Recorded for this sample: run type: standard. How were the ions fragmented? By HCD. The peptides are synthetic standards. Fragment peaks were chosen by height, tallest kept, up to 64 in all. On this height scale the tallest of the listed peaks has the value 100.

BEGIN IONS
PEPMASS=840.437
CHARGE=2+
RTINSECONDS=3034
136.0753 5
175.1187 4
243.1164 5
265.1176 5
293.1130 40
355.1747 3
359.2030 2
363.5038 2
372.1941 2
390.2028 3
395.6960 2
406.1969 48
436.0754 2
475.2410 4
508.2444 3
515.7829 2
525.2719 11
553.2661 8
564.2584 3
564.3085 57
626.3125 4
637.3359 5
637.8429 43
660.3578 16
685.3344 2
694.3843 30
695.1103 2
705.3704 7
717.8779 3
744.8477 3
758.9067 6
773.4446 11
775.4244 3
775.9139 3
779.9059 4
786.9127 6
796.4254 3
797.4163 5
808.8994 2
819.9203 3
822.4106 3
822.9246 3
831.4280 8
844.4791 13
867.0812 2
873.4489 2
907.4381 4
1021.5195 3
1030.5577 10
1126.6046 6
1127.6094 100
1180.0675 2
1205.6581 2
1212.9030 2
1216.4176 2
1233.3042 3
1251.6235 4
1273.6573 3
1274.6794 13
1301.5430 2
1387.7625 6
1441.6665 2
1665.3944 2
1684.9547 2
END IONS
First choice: YEIFPWALGKNWR
How sure: confident
Mods: none
Calculated mass: 1678.8620 Da
Explained intensity: 79%
Precursor neutral mass: 1678.859 Da
Residues the ladder does not order: G9-K10, N11-W12
Matched peaks:
- 136.0753: Y immonium
- 175.1187: y1
- 265.1176: a2
- 293.1130: b2
- 355.1747: PWA internal
- 372.1941: EIF-H2O internal
- 390.2028: EIF internal
- 406.1969: b3
- 475.2410: y3
- 515.7829: y8++
- 525.2719: a4
- 553.2661: b4
- 564.3085: y9++
- 637.8429: y10++
- 660.3578: y5
- 694.3843: y11++
- 758.9067: y12++
- 773.4446: y6
- 831.4280: parent-H2O++
- 844.4791: y7
- 907.4381: b7
- 1030.5577: y8
- 1127.6094: y9
- 1274.6794: y10
- 1387.7625: y11